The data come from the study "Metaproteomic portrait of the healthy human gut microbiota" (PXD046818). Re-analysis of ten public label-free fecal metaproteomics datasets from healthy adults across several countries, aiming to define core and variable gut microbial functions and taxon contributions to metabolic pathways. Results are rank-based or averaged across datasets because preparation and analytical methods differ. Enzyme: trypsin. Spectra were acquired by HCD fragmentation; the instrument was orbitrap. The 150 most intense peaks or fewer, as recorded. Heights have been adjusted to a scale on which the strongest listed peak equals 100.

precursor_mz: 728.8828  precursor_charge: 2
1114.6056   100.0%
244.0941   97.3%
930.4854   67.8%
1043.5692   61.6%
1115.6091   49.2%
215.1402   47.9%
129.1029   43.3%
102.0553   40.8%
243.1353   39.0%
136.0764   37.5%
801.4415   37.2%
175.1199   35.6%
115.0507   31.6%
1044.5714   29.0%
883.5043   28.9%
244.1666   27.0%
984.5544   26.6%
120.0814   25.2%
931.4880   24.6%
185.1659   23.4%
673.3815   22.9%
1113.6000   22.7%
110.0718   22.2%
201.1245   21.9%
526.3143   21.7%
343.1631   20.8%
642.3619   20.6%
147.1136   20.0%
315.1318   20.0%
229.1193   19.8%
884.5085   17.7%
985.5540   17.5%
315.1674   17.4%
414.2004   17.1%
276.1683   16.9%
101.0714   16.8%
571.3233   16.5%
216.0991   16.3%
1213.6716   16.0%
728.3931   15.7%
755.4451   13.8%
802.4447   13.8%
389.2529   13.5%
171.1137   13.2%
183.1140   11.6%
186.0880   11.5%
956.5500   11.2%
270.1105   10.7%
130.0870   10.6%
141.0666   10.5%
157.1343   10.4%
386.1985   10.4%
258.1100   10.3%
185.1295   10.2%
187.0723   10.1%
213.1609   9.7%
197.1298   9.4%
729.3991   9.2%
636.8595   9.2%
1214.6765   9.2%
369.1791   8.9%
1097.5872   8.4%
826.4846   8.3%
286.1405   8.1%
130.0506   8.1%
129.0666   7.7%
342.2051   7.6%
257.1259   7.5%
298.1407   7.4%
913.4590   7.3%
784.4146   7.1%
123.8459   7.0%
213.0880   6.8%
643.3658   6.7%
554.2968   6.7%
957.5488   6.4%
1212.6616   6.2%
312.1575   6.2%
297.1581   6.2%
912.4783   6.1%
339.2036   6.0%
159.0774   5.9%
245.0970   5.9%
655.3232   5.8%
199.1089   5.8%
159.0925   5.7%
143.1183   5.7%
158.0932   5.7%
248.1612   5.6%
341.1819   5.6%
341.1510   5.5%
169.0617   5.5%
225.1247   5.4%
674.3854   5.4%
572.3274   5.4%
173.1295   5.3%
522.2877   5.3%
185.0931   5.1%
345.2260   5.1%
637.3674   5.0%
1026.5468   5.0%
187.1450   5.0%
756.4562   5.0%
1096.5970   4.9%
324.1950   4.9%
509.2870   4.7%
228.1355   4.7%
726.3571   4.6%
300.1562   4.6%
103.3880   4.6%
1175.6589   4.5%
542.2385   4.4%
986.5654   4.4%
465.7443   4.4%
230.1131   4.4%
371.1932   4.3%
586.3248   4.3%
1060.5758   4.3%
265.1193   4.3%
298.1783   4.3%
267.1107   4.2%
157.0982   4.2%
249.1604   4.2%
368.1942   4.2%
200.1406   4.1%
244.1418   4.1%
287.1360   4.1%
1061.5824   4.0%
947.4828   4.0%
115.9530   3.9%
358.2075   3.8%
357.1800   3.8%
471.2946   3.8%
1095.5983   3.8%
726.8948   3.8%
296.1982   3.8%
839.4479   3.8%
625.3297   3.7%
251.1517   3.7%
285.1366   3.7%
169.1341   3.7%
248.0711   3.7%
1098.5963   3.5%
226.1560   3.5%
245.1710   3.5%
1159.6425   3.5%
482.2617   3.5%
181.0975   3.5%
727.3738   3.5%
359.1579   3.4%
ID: GGEVAIEQFHITR
Assignment confidence: 0.75
Competing matches: GGEVALEQFHITR 0.20
The sequence fits with Ile and with Leu.
Neutral mass: 1455.751 Da
Peak annotations for the leading candidate: 175.12 -> y1; 276.17 -> y2; 389.25 -> y3; 526.31 -> y4; 673.38 -> y5; 801.44 -> y6; 930.49 -> y7; 465.74 -> y7 2+; 1043.57 -> y8; 522.29 -> y8 2+; 1114.61 -> y9; 1213.67 -> y10; 115.05 -> b2; 244.09 -> b3; 343.16 -> b4; 414.20 -> b5; 158.09 -> y1-NH3; 509.29 -> y4-NH3; 784.41 -> y6-NH3; 912.48 -> y7-H2O; 1026.55 -> y8-NH3; 1096.60 -> y9-H2O; 1097.59 -> y9-NH3; 216.10 -> a3; 315.17 -> a4; 143.12 -> int. VA-CO; 157.13 -> int. AI-CO; 159.08 -> int. GE-CO; 169.06 -> int. GE-H2O; 171.11 -> int. VA; 185.13 -> int. AI; 187.07 -> int. GE; 187.15 -> int. IT-CO; 197.13 -> int. IT-H2O; 201.12 -> int. EV-CO; 215.14 -> int. IT; 225.12 -> int. IE-H2O; 229.12 -> int. EV; 230.11 -> int. EQ-CO; 243.14 -> int. IE; 251.15 -> int. HI; 258.11 -> int. EQ; 285.14 -> int. FH; 286.14 -> int. GEV; 300.16 -> int. EVA; 357.18 -> int. GEVA; 371.19 -> int. IEQ; 542.24 -> int. EQFH; 101.07 -> immonium Q; 102.06 -> immonium E; 110.07 -> immonium H; 120.08 -> immonium F; 245.10 -> b3 iso1; 674.39 -> y5 iso1; 802.44 -> y6 iso1; 931.49 -> y7 iso1; 1044.57 -> y8 iso1; 1098.60 -> y9-NH3 iso1; 1115.61 -> y9 iso1; 1214.68 -> y10 iso1